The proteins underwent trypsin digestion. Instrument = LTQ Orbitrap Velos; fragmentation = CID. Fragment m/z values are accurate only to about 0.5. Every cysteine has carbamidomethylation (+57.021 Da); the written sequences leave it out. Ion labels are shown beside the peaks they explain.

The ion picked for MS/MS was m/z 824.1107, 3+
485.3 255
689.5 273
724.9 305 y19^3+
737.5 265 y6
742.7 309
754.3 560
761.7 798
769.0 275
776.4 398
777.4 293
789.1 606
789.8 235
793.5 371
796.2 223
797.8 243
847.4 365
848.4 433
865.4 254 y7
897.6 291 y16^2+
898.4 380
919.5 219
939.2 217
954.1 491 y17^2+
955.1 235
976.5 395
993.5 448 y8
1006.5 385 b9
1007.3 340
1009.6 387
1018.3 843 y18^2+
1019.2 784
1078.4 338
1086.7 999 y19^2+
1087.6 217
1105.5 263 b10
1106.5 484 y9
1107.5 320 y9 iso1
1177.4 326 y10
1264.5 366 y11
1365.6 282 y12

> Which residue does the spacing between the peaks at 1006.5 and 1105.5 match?
The step is 99.0; valine (V) has residue mass 99.1 and matches it.

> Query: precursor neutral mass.
Computed: 2469.310 Da. Method: (m/z − 1.00728) × 3.

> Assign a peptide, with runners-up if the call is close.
{"VAQK(+8.01)ELEEAVTSALQQETEK(+8.01)SK(+8.01)": 0.99}

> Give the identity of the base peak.
m/z 1086.7 is assigned as y19^2+, that is, the last 19 residues (KELEEAVTSALQQETEKSK), charge 2+.